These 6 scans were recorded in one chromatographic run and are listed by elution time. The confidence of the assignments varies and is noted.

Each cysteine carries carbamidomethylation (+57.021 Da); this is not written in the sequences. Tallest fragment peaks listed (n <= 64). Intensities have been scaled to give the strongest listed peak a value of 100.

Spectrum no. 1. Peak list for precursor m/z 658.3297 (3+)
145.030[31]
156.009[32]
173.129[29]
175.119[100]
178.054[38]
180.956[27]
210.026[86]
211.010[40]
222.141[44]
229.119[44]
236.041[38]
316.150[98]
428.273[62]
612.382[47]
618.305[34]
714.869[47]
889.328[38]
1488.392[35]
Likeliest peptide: unknown

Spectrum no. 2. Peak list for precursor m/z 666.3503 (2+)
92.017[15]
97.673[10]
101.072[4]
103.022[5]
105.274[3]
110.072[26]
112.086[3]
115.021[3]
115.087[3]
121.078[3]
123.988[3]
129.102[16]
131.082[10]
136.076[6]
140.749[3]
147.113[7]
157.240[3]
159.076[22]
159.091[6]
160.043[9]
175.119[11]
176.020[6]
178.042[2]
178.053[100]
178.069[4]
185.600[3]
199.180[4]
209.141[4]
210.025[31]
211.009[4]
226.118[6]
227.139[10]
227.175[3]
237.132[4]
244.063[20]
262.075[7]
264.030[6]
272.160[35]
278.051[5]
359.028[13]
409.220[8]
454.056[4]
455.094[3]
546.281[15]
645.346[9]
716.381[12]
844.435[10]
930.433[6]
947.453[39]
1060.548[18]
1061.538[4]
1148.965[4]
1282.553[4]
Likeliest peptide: [+42.0106]-M[+15.9949]LSRVAAAMAPR
Confidence in the match: toss-up
What each peak is:
92.017[15] "unknown"
97.673[10] "unknown"
101.072[4] "unknown"
103.022[5] "unknown"
105.274[3] "unknown"
110.072[26] "unknown"
112.086[3] "immonium R-17"
115.021[3] "unknown"
115.087[3] "unknown"
121.078[3] "unknown"
123.988[3] "unknown"
129.102[16] "unknown"
131.082[10] "unknown"
136.076[6] "unknown"
140.749[3] "unknown"
147.113[7] "unknown"
157.240[3] "unknown"
159.076[22] "unknown"
159.091[6] "unknown"
160.043[9] "unknown"
175.119[11] "y1"
176.020[6] "unknown"
178.042[2] "unknown"
178.053[100] "unknown"
178.069[4] "unknown"
185.600[3] "unknown"
199.180[4] "unknown"
209.141[4] "unknown"
210.025[31] "unknown"
211.009[4] "unknown"
226.118[6] "unknown"
227.139[10] "unknown"
227.175[3] "unknown"
237.132[4] "unknown"
244.063[20] "unknown"
262.075[7] "unknown"
264.030[6] "unknown"
272.160[35] "unknown"
278.051[5] "unknown"
359.028[13] "unknown"
409.220[8] "unknown"
454.056[4] "unknown"
455.094[3] "unknown"
546.281[15] "b4"
645.346[9] "b5"
716.381[12] "b6"
844.435[10] "unknown"
930.433[6] "unknown"
947.453[39] "unknown"
1060.548[18] "b10"
1061.538[4] "unknown"
1148.965[4] "unknown"
1282.553[4] "unknown"

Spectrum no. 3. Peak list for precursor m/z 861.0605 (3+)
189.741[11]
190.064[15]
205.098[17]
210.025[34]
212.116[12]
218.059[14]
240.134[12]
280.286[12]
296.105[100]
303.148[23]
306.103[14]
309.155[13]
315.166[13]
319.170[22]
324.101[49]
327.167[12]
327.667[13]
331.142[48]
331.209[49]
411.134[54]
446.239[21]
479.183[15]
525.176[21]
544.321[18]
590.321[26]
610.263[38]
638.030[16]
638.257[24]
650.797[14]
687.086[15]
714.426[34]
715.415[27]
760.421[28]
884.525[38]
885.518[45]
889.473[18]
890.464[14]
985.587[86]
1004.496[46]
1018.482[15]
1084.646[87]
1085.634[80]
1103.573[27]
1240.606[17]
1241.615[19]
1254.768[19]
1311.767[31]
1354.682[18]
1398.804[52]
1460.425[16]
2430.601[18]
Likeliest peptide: none found

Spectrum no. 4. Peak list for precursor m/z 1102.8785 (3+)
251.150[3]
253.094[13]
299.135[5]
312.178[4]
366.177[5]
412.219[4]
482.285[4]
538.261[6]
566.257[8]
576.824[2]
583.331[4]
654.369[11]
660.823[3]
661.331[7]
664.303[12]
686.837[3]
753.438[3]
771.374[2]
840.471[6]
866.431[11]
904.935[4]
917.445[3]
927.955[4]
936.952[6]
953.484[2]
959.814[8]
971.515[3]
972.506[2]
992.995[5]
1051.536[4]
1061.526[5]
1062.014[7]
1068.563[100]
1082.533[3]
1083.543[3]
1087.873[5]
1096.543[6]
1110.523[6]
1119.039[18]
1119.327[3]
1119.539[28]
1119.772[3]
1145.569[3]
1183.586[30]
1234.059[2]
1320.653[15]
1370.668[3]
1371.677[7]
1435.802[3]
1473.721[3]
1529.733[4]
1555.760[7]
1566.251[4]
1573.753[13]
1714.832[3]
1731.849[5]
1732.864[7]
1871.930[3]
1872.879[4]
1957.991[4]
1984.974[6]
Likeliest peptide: unidentified
Seems to contain ions of: ALEDHPLREYFTTPSNLHDPMSVATGLHR (3+, m/z 1102.21): 312.178: y2, 482.285: y4, 566.257: b5, 583.331: y5, 654.369: y6, 753.438: y7, 840.471: y8, 971.515: y9, 1068.563: y10, 1183.586: y11, 1320.653: y12, 1371.677: b11, 1731.849: y16, 1984.974: b17

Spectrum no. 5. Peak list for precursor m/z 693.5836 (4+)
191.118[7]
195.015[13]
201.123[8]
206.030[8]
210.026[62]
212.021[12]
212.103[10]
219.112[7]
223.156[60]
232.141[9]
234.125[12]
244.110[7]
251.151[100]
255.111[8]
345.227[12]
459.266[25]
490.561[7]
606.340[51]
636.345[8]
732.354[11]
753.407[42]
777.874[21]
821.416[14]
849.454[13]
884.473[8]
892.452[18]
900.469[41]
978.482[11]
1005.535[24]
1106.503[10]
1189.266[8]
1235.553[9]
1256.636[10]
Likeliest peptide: no peptide assigned

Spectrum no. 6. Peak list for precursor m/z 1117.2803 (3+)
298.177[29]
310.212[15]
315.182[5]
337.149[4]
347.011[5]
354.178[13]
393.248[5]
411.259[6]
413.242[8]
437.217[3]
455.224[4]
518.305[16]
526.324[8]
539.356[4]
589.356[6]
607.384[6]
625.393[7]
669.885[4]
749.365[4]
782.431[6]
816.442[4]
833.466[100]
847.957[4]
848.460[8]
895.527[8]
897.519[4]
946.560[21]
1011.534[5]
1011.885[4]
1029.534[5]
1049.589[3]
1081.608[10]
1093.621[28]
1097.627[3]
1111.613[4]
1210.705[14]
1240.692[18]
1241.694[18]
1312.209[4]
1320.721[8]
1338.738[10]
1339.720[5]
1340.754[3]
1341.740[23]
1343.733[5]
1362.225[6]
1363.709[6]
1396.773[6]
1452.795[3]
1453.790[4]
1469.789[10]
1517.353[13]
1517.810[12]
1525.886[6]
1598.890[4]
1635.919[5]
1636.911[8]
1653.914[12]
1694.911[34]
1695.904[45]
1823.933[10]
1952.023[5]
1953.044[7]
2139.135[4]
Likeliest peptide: no reliable match
Seems to contain ions of: TTLPLVTKENIWKEPQQTFFLPFAPFVR (3+, m/z 1116.61): 413.242: b4, 518.305: y4, 526.324: b5, 625.393: b6, 833.466: y7, 1093.621: y9, 1097.627: b10, 1210.705: b11, 1240.692: y10, 1341.740: y11, 1469.789: y12, 1653.914: b14, 1694.911: y14

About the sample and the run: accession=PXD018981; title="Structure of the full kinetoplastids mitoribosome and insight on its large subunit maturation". The study covers Leishmania tarentolae and Trypanosoma cruzi cruzi. Digestion was done with trypsin. How were the spectra acquired? On Q Exactive, using HCD.